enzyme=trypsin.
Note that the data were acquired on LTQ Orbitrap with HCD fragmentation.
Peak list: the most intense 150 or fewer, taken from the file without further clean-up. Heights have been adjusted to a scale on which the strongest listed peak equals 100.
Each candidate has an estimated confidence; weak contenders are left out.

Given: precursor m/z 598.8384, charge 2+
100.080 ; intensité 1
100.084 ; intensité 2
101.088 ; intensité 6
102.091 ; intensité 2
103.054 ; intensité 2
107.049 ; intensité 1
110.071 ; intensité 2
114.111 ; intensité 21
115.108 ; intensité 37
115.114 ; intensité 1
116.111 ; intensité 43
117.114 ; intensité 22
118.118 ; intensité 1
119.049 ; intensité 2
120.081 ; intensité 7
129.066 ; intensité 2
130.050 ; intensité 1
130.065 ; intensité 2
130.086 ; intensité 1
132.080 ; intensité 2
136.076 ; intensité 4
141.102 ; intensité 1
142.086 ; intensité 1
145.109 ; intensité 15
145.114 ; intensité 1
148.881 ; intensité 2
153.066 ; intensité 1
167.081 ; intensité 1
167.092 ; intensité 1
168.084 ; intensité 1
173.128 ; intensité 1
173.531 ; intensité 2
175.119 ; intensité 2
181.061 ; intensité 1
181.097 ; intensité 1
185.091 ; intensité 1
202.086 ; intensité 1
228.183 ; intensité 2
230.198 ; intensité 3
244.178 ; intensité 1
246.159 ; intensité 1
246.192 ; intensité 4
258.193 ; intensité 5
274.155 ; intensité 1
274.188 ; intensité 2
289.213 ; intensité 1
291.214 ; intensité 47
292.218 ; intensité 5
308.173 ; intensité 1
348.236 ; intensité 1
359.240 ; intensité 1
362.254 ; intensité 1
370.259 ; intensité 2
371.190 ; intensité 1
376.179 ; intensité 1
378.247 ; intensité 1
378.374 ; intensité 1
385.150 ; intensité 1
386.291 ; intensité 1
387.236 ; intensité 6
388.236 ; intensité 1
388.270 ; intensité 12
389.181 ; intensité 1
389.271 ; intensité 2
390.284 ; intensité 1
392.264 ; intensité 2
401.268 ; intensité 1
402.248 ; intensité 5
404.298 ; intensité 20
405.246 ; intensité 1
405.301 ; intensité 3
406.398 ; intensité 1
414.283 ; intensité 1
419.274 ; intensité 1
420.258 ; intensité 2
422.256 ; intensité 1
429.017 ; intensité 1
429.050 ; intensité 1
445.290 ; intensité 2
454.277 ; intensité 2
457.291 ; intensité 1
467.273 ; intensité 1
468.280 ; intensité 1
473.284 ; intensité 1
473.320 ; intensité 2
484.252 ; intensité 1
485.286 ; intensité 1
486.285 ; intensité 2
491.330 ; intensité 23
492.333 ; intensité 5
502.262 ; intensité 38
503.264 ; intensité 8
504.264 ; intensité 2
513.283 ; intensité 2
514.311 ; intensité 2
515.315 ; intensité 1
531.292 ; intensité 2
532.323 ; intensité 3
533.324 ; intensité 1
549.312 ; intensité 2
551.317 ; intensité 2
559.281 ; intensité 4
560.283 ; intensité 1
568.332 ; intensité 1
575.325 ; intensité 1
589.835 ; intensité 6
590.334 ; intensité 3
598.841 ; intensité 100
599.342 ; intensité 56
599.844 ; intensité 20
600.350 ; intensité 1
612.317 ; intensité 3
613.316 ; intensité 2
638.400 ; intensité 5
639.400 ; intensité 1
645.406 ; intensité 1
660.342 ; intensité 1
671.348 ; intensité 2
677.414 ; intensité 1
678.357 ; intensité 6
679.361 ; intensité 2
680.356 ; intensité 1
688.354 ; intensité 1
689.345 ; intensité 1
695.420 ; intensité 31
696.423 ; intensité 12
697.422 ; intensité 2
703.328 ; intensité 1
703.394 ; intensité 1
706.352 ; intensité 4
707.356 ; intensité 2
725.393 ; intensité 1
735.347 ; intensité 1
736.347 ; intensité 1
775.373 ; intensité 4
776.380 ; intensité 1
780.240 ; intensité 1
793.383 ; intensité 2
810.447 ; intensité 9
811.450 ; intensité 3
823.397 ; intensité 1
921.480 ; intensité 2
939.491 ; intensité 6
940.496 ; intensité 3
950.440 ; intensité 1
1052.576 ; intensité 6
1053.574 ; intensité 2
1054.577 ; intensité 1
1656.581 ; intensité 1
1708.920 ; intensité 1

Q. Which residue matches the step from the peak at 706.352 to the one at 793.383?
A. The spacing comes out at 87.031. That corresponds to serine (S), residue mass 87.032.

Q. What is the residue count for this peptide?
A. The peptide has 8 residues.

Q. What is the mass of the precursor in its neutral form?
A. 1195.662 Da, obtained as 2 × (m/z − 1.00728).

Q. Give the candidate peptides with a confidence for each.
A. {"(itraq4)-IEDGFSLK(itraq4)": 0.99}

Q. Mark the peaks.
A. 114.111 (reporter); 115.108 (reporter); 115.114 (reporter); 116.111 (reporter); 117.114 (reporter); 118.118 (reporter isotope); 120.081 (F immonium); 145.109 (whole tag); 230.198 (a1); 258.193 (b1); 274.188 (y1-17); 291.214 (y1); 292.218 (y1 isotope); 359.240 (a2); 387.236 (b2); 388.236 (b2 isotope); 404.298 (y2); 405.301 (y2 isotope); 473.320 (y3-18); 484.252 (b3-18); 491.330 (y3); 492.333 (y3 isotope); 502.262 (b3); 503.264 (b3 isotope); 504.264 (b3 2nd isotope); 531.292 (a4); 559.281 (b4); 560.283 (b4 isotope); 589.835 (prec-18^2+); 590.334 (prec-18^2+ isotope); 598.841 (prec^2+); 599.342 (prec^2+ isotope); 599.844 (prec^2+ 2nd isotope); 600.350 (prec^2+ 3rd isotope); 638.400 (y4); 639.400 (y4 isotope); 677.414 (y5-18); 678.357 (a5); 679.361 (a5 isotope); 695.420 (y5); 696.423 (y5 isotope); 697.422 (y5 2nd isotope); 706.352 (b5); 707.356 (b5 isotope); 775.373 (b6-18); 776.380 (b6-18 isotope); 793.383 (b6); 810.447 (y6); 811.450 (y6 isotope); 921.480 (y7-18); 939.491 (y7); 940.496 (y7 isotope)